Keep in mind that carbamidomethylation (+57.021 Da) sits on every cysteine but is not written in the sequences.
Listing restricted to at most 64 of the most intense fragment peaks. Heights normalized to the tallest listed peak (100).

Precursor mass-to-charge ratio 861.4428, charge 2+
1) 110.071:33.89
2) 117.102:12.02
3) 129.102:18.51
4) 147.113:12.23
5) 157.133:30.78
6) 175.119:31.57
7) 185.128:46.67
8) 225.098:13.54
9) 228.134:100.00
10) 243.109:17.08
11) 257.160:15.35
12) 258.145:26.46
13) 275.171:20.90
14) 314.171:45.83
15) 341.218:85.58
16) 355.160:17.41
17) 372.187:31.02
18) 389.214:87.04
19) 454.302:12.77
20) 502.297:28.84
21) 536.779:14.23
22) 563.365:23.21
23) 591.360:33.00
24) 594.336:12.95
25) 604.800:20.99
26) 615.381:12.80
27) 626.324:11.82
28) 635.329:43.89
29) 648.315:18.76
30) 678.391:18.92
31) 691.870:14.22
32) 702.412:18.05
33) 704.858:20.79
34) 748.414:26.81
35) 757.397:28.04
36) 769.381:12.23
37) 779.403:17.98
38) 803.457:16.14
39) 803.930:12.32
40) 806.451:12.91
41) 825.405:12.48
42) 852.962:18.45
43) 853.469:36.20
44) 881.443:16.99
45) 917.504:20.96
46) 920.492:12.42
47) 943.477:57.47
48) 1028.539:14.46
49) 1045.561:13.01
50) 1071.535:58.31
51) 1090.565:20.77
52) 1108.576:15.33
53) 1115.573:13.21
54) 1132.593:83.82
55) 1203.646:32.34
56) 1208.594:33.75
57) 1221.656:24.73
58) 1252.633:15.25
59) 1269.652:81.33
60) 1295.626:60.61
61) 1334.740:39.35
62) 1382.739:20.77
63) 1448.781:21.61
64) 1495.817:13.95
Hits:
- ALEISHQWYQYKR, probability 99%
Precursor mass error: +1.5 ppm | Protein match: Dystrophin (DMD, P11532) | Location: 1872-1884 | Stretches of unproven order: A1-L2, Q10-K12
Fragment ions:
* 175.12 = y1
* 594.34 = y4
* 757.40 = y5
* 943.48 = y6
* 1071.54 = y7
* 1208.59 = y8
* 604.80 = y8^2
* 1295.63 = y9
* 648.32 = y9^2
* 704.86 = y10^2
* 769.38 = y11^2
* 185.13 = b2
* 314.17 = b3
* 779.40 = b7
* 157.13 = a2
* 110.07 = imm H

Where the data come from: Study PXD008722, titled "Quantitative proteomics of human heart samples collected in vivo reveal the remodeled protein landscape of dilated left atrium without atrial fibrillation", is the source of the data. The sample was obtained from Homo sapiens. Conditions of this sample: material: right atrium biopsy; clinical group: mitral valve regurgitation; fraction: 5. Digest: trypsin. Recorded with HCD fragmentation (instrument: Q Exactive).